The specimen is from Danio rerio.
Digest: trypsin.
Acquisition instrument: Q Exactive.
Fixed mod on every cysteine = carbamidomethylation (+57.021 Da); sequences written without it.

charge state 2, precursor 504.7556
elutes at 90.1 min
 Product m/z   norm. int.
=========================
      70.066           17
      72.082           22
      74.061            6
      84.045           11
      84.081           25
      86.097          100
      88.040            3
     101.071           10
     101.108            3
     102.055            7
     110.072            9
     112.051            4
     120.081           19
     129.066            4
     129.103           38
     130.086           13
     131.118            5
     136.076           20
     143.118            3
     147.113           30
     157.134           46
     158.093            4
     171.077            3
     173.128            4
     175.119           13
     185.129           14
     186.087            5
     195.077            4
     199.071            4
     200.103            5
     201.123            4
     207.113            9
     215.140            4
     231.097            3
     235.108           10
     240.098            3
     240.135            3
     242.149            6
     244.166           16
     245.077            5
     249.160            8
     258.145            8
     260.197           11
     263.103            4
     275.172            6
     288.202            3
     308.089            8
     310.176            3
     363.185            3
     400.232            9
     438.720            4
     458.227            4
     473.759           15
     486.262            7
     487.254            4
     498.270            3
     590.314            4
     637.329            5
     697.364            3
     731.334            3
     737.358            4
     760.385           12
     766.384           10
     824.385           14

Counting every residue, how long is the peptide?
It contains 9 residues.

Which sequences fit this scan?
- ALSSM[+15.9949]DLQK - confident, 98%

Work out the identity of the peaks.
84.05 [imm. Q-NH3] | 84.08 [imm. K-NH3] | 86.10 [imm. L/I] | 88.04 [imm. D] | 101.07 [imm. Q] | 101.11 [imm. K] | 129.10 [y1-H2O] | 130.09 [y1-NH3] | 147.11 [y1] | 157.13 [a2] | 185.13 [b2] | 244.17 [a3] | 258.15 [y2-NH3] | 275.17 [y2] | 760.39 [y7-CH4SO] | 824.39 [y7]